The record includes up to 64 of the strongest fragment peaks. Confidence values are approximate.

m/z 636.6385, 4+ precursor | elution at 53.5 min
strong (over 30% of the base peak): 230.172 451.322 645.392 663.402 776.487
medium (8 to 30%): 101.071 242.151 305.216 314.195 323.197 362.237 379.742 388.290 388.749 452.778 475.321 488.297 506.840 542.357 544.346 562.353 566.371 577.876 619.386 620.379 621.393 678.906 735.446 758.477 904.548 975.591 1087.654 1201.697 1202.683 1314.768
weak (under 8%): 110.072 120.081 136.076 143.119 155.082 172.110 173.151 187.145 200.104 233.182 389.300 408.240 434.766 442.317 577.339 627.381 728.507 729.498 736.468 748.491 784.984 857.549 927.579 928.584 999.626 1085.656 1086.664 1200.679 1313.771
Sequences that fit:
1. [+304.2071]-GLSTLQAVLDSAAEK[+304.2071]K[+304.2071], 0.99
PTMs: a TMTpro tag on the N-terminus, a TMTpro tag on K15 and a TMTpro tag on K16
Elemental formula: C94[13C]21H198N22[15N]6O34
Monoisotopic mass: 2542.5152 Da
Intensity explained: 61%
Backbone bonds with an ion: 15 of 15
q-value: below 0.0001
From protein: Glutamate receptor 2 (Gria2, P23819)
Location: 157-172
Observed mass: 2542.525 Da
Residues the ladder does not order: none
Peaks accounted for: imm(Q) = 101.071, QA-CO internal = 172.110, QA internal = 200.104, LQ internal = 242.151, whole tag = 305.216, b1 = 362.237, y2++ = 442.317, y1 = 451.322, b2 = 475.321, y3++ = 506.840, y4++ = 542.357, b3-H2O = 544.346, b3 = 562.353, y5++ = 577.876, y6++ = 621.393, b4-H2O = 645.392, b4 = 663.402, y7++ = 678.906, y8++ = 735.446, a5 = 748.491, b5-H2O = 758.477, b5 = 776.487, y9++ = 784.984, b6 = 904.548, b7 = 975.591

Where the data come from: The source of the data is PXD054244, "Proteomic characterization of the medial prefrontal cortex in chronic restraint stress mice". Source species: Mus musculus. Protease used: trypsin. Instrument of acquisition: Orbitrap Fusion Lumos.